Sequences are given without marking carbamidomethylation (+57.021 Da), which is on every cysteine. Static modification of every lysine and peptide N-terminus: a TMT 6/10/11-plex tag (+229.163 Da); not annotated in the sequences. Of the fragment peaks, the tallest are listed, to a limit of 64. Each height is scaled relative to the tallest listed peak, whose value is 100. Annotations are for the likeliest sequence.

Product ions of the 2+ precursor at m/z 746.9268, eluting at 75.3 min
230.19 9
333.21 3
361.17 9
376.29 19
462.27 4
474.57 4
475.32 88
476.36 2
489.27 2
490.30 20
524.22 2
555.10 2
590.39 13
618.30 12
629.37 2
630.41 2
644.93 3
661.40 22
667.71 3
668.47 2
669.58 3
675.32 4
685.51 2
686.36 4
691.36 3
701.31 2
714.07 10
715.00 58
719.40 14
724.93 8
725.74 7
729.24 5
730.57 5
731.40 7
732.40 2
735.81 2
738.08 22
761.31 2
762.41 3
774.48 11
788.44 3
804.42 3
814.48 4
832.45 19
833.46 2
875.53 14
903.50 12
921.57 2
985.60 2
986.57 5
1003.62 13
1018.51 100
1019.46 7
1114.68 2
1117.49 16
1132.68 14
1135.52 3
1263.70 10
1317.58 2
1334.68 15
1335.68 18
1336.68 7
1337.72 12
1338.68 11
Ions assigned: 376.29 -> y1; 475.32 -> y2; 590.39 -> y3; 661.40 -> y4; 774.48 -> y5; 875.53 -> y6; 1003.62 -> y7; 1132.68 -> y8; 361.17 -> b1; 490.30 -> b2; 618.30 -> b3; 719.40 -> b4; 832.45 -> b5; 903.50 -> b6; 1018.51 -> b7; 1117.49 -> b8; 985.60 -> y7-H2O; 986.57 -> y7-NH3; 1114.68 -> y8-H2O; 701.31 -> b4-H2O; 814.48 -> b5-H2O; 333.21 -> a1; 462.27 -> a2; 691.36 -> a4; 804.42 -> a5; 738.08 -> p-H2O^2; 476.36 -> y2 13C; 833.46 -> b5 13C; 1019.46 -> b7 13C
Interpretation: MEQTIADVK (99%)
Modifications: only the fixed ones
Formula: C59[13C]8H115N13[15N]2O20S
Theoretical neutral mass: 1491.8373 Da
Precursor mass error: +1.2 ppm
Intensity explained: 66%
Bonds covered: 8 of 8

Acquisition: Sample species: Homo sapiens. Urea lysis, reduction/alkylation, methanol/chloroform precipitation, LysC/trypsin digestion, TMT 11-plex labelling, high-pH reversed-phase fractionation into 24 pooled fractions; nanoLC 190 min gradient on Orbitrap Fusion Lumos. Conditions of this sample: run type: fraction series; strain: Jurkat; material: cells; health: T-cell acute lymphoblastic leukemia cell line; time: 4 hours; tmt channels: vehicle (DMSO) x3, ALV1 1 µM, ALV2 1 µM; fraction: 2. Enzyme: trypsin. Instrument = Orbitrap Fusion Lumos; fragmentation = CID. Fragment m/z values are accurate only to about 0.5.